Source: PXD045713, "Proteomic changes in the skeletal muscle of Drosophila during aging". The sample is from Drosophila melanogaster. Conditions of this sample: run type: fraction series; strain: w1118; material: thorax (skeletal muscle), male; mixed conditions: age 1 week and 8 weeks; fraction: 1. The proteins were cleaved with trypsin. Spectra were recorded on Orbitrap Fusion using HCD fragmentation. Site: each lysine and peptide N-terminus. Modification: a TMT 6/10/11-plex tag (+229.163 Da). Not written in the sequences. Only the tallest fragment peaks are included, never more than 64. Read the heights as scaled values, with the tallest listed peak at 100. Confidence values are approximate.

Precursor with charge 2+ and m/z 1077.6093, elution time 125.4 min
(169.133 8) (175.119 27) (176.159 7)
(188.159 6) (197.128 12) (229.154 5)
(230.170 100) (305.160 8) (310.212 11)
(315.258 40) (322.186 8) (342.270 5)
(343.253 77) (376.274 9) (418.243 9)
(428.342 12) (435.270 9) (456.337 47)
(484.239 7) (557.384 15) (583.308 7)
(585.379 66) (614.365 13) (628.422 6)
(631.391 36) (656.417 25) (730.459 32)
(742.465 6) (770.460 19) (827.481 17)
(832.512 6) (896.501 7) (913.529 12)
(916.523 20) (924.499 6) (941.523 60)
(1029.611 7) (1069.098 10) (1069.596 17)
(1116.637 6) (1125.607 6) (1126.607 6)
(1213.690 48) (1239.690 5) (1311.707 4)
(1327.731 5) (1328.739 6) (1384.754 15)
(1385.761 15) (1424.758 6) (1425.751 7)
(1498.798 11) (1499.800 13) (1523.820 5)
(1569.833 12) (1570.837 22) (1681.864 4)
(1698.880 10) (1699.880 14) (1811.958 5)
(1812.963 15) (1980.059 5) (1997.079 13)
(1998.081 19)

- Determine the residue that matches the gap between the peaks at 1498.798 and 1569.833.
  The residue matching the gap of 71.035 is alanine (A), residue mass 71.037.

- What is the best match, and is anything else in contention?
  LLEANGNPSIGEVPVLFR, 99%

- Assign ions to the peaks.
  169.133	int(VP-CO)
175.119	y(1)
197.128	int(VP)
230.170	whole tag
305.160	y(2)-NH3
310.212	int(PVL)
315.258	a(1)
322.186	y(2)
343.253	b(1)
418.243	y(3)-NH3
428.342	a(2)
435.270	y(3)
456.337	b(2)
484.239	int(PSIGE)
557.384	a(3)
583.308	int(PSIGEV)
585.379	b(3)
614.365	y(5)-NH3
628.422	a(4)
631.391	y(5)
656.417	b(4)
730.459	y(6)
742.465	a(5)
770.460	b(5)
827.481	b(6)
913.529	a(7)
916.523	y(8)
924.499	b(7)-NH3
941.523	b(7)
1029.611	y(9)
1069.098	parent-NH3++
1069.596	parent-NH3++ M+1
1116.637	y(10)
1125.607	b(9)
1126.607	b(9) M+1
1213.690	y(11)
1327.731	y(12)
1328.739	y(12) M+1
1384.754	y(13)
1385.761	y(13) M+1
1424.758	b(12)
1425.751	b(12) M+1
1498.798	y(14)
1499.800	y(14) M+1
1523.820	b(13)
1569.833	y(15)
1570.837	y(15) M+1
1681.864	y(16)-NH3
1698.880	y(16)
1699.880	y(16) M+1
1811.958	y(17)